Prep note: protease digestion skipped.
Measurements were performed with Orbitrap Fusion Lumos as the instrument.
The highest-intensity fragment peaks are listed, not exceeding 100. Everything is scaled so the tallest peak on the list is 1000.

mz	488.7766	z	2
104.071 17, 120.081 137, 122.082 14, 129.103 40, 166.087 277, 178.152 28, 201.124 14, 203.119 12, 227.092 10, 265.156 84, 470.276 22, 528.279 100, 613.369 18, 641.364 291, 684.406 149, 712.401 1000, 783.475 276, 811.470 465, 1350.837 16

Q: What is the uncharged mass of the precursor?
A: Using (m/z − 1.00728) × 2, the mass is 975.539 Da.

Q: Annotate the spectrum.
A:
166.087,y1+
265.156,y2+
528.279,b4+
641.364,b5+
712.401,b6+
811.470,b7+
613.369,a5+
684.406,a6+
783.475,a7+
120.081,immonium F

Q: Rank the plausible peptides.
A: RELELAVF
ID confidence: very high, 99%
Competing matches: none